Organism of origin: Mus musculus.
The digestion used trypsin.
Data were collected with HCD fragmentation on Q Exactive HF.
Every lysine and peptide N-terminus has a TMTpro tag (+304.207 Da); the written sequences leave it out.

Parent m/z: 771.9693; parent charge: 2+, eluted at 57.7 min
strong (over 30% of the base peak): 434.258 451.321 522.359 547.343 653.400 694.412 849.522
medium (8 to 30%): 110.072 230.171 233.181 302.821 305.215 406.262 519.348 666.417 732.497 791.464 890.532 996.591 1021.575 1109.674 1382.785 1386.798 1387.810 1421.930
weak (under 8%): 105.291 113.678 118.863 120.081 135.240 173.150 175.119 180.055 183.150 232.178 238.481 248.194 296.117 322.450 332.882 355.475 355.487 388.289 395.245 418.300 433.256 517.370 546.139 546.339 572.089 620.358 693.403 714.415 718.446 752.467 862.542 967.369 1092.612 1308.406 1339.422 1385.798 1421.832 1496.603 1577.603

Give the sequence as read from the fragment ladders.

Precursor at m/z 771.9693 and 2+, hence neutral mass 1541.924 Da.

From the C-terminus, the y series, with water plus one proton (19.018) as its origin:
y1 451.321: +432.303 = K(+304.21)
y2 522.359: +71.038 = A
y3 653.400: +131.041 = M
y4 752.467: +99.067 = V
y5 849.522: +97.055 = P
y6 996.591: +147.069 = F
y7 1109.674: +113.083 = L/I
Remaining mass between the last y ion and MH+: 433.26 = E with the terminal +304.21

We read the b series from the N-terminus, starting from a proton (1.007):
b1 434.258: +433.251 = E with the terminal +304.21
b2 547.343: +113.085 = L/I
b3 694.412: +147.069 = F
b4 791.464: +97.052 = P
b5 890.532: +99.068 = V
b6 1021.575: +131.043 = M
b7 1092.612: +71.037 = A
From: last b ion; to: whole peptide (MH+ - H2O); difference: 432.31 = K(+304.21)

EIFPVMAK matches; calculated mass 1541.914 Da. The mass differences alone cannot distinguish L from I.

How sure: 99%
Fragment assignments:
mz,ion
451.32,y1
522.36,y2
653.40,y3
752.47,y4
849.52,y5
996.59,y6
1109.67,y7
434.26,b1
547.34,b2
694.41,b3
791.46,b4
890.53,b5
1021.58,b6
1092.61,b7
406.26,a1
519.35,a2
666.42,a3
862.54,a5
120.08,F immonium
305.22,whole tag